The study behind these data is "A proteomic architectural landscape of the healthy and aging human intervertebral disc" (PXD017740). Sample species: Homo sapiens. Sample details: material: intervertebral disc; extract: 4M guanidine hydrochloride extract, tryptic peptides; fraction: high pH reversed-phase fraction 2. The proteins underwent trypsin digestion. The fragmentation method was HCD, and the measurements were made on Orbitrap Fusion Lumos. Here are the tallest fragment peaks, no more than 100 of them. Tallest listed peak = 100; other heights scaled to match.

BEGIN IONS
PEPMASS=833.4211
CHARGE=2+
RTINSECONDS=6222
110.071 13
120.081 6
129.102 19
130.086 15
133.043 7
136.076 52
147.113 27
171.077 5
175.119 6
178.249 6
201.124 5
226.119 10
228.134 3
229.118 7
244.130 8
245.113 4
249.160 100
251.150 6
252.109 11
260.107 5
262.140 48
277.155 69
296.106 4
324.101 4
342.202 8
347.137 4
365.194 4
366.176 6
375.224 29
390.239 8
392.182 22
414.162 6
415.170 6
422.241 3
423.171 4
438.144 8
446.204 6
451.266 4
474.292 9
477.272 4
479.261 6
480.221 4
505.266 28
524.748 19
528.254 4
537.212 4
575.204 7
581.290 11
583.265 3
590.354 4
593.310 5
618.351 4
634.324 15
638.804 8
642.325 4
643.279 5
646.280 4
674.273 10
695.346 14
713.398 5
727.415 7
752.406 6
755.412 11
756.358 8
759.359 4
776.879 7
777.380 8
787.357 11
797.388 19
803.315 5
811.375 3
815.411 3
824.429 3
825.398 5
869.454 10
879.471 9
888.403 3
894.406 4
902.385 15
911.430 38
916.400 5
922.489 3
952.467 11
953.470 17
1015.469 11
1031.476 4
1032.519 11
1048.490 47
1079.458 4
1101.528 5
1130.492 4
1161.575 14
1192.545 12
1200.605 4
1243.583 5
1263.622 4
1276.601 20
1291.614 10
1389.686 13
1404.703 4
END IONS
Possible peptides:
1. LYLDIHNYC[Carbamidomethyl]VLDK, confident
Mods: carbamidomethylation on C9 | Calculated monoisotopic mass: 1664.8232 Da | Explained intensity: 78% | Source protein: Cytokine-like protein 1 (CYTL1, Q9NRR1) | Location: 61-73 | Species: Homo sapiens | Observed mass: 1664.828 Da
Fragment annotation:
mz,ion
110.071,Imm-H
129.102,y1-H2O
130.086,y1-NH3
133.043,Imm-C(cam)
136.076,Imm-Y
147.113,y1
201.124,int(LD-CO)
229.118,int(LD)
244.130,y2-H2O
245.113,y2-NH3
249.160,a2
251.150,int(IH)
252.109,int(HN)
260.107,int(C[Carbamidomethyl]V)
262.140,y2
277.155,b2
296.106,int(YC[Carbamidomethyl]-CO)
324.101,int(YC[Carbamidomethyl])
342.202,int(LDI)
365.194,int(IHN)
366.176,int(DIH)
375.224,y3
390.239,b3
392.182,int(YLD)
415.170,int(HNY)
423.171,int(YC[Carbamidomethyl]V)
438.144,int(NYC[Carbamidomethyl])
474.292,y4
477.272,a4
479.261,int(LDIH)
480.221,int(DIHN)
505.266,b4
524.748,y8²⁺
528.254,int(IHNY)
537.212,int(NYC[Carbamidomethyl]V)
575.204,int(HNYC[Carbamidomethyl])
581.290,y9²⁺
590.354,a5
618.351,b5
634.324,y5
638.804,y10²⁺
695.346,y11²⁺
727.415,a6
755.412,b6
776.879,y12²⁺
777.380,y12²⁺ 13C
797.388,y6
869.454,b7
894.406,y7-NH3
911.430,y7
1032.519,b8
1048.490,y8
1161.575,y9
1192.545,b9
1263.622,a10
1276.601,y10
1291.614,b10
1389.686,y11
1404.703,b11